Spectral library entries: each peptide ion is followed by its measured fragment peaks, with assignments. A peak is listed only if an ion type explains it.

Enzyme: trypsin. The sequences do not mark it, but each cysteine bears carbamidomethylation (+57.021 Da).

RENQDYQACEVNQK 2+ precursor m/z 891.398
129.102  12 "y1-H2O"
130.086  6 "y1-NH3"
133.043  4 "Imm-C(cam)"
136.076  5 "Imm-Y"
147.112  14 "y1"
243.108  27 "int. NQ"
257.161  10 "y2-H2O"
258.144  31 "y2-NH3"
275.171  28 "y2"
372.187  39 "y3-NH3"
389.214  75 "y3"
467.699  9 "b7++"
488.288  23 "y4"
503.219  10 "b8++"
643.277  82 "b5"
647.761  8 "b10++"
777.354  22 "y6"
806.340  33 "b6"
818.341  12 "b13++"
882.885  86 "parent-NH3++"
934.398  59 "b7"
1005.443  57 "b8"
1139.514  14 "y9"
1165.469  31 "b9"
1294.508  100 "b10"
1365.587  29 "a11"
1393.574  78 "b11"
1507.621  59 "b12"
1635.664  9 "b13"
Probability: 0.99